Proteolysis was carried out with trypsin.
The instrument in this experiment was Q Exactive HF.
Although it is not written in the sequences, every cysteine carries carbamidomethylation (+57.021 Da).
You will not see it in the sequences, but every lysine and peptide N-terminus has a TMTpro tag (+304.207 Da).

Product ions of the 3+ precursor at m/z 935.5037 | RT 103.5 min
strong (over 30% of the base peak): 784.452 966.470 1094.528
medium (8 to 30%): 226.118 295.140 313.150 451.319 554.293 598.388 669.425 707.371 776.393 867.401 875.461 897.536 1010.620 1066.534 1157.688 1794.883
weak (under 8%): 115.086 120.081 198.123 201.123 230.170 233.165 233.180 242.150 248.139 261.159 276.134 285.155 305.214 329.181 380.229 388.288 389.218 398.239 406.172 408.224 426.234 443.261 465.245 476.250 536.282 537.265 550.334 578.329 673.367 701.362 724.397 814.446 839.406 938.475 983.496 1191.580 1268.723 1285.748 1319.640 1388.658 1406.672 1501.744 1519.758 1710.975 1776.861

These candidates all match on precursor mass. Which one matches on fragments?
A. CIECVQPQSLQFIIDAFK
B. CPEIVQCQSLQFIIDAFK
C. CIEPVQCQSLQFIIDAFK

The answer is CIECVQPQSLQFIIDAFK, option A.

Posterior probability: 99%
Peaks accounted for:
120.081: imm F
198.123: int(QP-CO)
201.123: int(SL)
226.118: int(QP)
233.165: int(FI-CO)
242.150: int(LQ)
248.139: int(QF-CO)
261.159: int(FI)
276.134: int(QF)
295.140: int(PQS-H2O)
305.214: whole tag
313.150: int(PQS)
329.181: int(QSL)
389.218: int(LQF)
426.234: int(PQSL)
451.319: y1
465.245: b1
476.250: int(SLQF)
550.334: a2
554.293: int(PQSLQ)
578.329: b2
598.388: y2
669.425: y3
701.362: int(PQSLQF)
707.371: b3
784.452: y4
839.406: a4
867.401: b4
897.536: y5
938.475: a5
966.470: b5
1010.620: y6
1066.534: a6
1094.528: b6
1157.688: y7
1191.580: b7
1268.723: y8-NH3
1285.748: y8
1319.640: b8
1388.658: b9-H2O
1406.672: b9
1501.744: b10-H2O
1519.758: b10
1710.975: y12
1776.861: b12-H2O
1794.883: b12